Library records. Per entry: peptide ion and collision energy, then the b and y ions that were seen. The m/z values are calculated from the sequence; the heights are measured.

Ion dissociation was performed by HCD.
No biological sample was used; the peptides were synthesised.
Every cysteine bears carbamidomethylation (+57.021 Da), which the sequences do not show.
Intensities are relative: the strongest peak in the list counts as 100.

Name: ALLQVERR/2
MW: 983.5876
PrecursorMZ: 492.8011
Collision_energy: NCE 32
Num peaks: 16
175.119 100 y1
185.128 91 b2
280.169 4 y4^2
298.213 28 b3
331.220 97 y2
344.198 20 y5^2
400.741 87 y6^2
426.271 19 b4
457.283 33 y7^2
460.263 13 y3
525.340 14 b5
559.331 22 y4
654.382 13 b6
687.390 25 y5
800.474 19 y6
810.483 26 b7

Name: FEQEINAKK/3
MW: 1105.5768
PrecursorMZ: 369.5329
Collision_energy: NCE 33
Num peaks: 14
147.113 96 y1
173.626 2 y3^2
230.648 3 y4^2
275.208 65 y2
277.118 38 b2
287.190 4 y5^2
346.245 61 y3
351.711 2 y6^2
405.177 32 b3
460.288 100 y4
480.261 4 y8^2
534.219 12 b4
573.372 35 y5
702.414 29 y6

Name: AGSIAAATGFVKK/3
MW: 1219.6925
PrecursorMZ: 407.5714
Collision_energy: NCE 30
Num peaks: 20
129.066 61 b2
147.113 28 y1
216.098 29 b3
275.208 53 y2
329.182 20 b4
340.211 19 y6^2
374.276 25 y3
375.729 32 y7^2
400.219 11 b5
411.248 34 y8^2
446.766 53 y9^2
471.256 11 b6
503.308 12 y10^2
521.345 14 y4
575.335 22 y12^2
578.366 75 y5
679.414 71 y6
750.451 99 y7
821.488 82 y8
892.525 100 y9

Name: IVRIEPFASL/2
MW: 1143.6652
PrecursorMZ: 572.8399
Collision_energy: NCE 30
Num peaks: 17
132.102 74 y1
213.160 15 b2
219.134 95 y2
290.171 10 y3
354.724 28 b6^2
369.261 6 b3
428.258 8 b7^2
463.777 27 b8^2
507.293 20 b9^2
516.298 10 y9^2
534.292 10 y5
611.388 41 b5
708.440 10 b6
855.509 51 b7
926.546 100 b8
932.520 6 y8
1013.578 26 b9